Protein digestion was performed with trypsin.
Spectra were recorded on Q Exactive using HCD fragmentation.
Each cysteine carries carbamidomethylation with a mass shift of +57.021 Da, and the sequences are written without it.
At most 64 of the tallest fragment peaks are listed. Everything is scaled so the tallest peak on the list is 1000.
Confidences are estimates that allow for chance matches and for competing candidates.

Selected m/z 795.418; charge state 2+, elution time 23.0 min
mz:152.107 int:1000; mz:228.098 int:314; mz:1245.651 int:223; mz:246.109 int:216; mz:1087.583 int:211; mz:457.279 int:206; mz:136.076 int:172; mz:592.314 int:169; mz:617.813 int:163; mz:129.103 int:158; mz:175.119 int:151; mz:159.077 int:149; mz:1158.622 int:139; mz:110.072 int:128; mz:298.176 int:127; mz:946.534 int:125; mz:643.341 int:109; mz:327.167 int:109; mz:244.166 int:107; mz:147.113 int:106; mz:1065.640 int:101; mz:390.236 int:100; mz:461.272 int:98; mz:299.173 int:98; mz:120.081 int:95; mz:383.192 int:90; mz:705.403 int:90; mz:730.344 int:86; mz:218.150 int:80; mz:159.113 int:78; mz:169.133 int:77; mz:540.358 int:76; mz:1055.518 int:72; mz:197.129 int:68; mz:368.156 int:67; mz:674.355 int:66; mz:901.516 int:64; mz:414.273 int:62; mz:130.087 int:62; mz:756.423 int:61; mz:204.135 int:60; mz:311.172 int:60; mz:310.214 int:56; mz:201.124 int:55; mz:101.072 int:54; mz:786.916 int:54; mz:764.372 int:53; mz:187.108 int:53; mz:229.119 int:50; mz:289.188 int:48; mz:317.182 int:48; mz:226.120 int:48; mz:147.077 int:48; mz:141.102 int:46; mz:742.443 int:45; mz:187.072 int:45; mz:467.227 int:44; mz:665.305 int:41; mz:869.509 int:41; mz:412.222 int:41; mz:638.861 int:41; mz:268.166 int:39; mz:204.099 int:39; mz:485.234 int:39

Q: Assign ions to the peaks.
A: y1 (147.113), y2 (218.150), y3 (289.188), y4 (390.236), y5 (461.272), y6 (592.314), y7 (705.403), y8 (901.516), y10 (1087.583), y11 (1158.622), y12 (1245.651), b2 (159.077), b3 (246.109), y1-H2O (129.103), y1-NH3 (130.087), y2-NH3 (201.124), b3-H2O (228.098), b4-H2O (327.167), b6-H2O (485.234), internal GEK(+68.03) (383.192)

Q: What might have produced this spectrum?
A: TGSVSAGEK(+68.03)IMATAAK (90%)